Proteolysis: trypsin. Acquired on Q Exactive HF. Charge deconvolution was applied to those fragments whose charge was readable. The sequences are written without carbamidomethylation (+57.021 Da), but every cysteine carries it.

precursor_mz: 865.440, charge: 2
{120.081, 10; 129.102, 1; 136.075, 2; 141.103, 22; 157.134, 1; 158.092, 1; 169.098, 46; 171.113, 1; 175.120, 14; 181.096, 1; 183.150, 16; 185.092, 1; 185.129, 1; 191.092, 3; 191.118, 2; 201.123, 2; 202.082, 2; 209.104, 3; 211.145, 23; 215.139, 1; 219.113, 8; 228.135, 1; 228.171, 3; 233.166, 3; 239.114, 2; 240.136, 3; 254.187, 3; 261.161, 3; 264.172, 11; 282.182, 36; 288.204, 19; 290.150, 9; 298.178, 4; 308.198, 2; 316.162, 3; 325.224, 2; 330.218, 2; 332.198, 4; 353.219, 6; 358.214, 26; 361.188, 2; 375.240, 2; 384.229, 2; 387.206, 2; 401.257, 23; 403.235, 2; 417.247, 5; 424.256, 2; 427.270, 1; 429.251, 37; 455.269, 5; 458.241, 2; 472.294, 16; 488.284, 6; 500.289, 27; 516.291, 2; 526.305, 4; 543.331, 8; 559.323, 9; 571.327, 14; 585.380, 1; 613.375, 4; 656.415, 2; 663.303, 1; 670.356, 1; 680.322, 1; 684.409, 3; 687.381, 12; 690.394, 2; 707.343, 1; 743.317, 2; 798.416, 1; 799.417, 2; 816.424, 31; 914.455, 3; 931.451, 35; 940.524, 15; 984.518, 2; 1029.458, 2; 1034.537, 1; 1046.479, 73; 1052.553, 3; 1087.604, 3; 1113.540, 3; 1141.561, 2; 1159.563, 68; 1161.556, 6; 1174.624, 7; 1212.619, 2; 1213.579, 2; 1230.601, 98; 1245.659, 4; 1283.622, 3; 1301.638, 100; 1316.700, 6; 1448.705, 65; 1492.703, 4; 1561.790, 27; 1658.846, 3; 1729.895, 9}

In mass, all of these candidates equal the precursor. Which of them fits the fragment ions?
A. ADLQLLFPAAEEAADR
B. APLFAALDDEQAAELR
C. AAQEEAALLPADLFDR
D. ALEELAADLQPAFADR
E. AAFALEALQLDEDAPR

It is B, APLFAALDDEQAAELR. Compare the matched b and y ions: 4 for A, 21 for B, 3 for C, 5 for D and 5 for E.

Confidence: near certain
Identified fragments:
| m/z | ion |
|---|---|
| 175.120 | y1 |
| 288.204 | y2 |
| 417.247 | y3 |
| 488.284 | y4 |
| 559.323 | y5 |
| 687.381 | y6 |
| 816.424 | y7 |
| 931.451 | y8 |
| 1046.479 | y9 |
| 1159.563 | y10 |
| 1230.601 | y11 |
| 1301.638 | y12 |
| 1448.705 | y13 |
| 1561.790 | y14 |
| 1658.846 | y15 |
| 169.098 | b2 |
| 282.182 | b3 |
| 429.251 | b4 |
| 500.289 | b5 |
| 571.327 | b6 |
| 684.409 | b7 |
| 158.092 | y1-NH3 |
| 670.356 | y6-NH3 |
| 798.416 | y7-H2O |
| 1029.458 | y9-NH3 |
| 1141.561 | y10-H2O |
| 1213.579 | y11-NH3 |
| 1283.622 | y12-H2O |
| 264.172 | b3-H2O |
| 141.103 | a2 |
| 254.187 | a3 |
| 401.257 | a4 |
| 472.294 | a5 |
| 543.331 | a6 |
| 656.415 | a7 |
| 157.134 | internal AL-CO |
| 183.150 | internal PL-CO |
| 185.129 | internal AL |
| 191.118 | internal FA-CO |
| 211.145 | internal PL |
| 219.113 | internal FA |
| 233.166 | internal LF-CO |
| 261.161 | internal LF |
| 290.150 | internal FAA |
| 332.198 | internal LFA |
| 358.214 | internal PLF |
| 403.235 | internal LFAA |
| 613.375 | internal PLFAAL |
| 120.081 | imm(F) |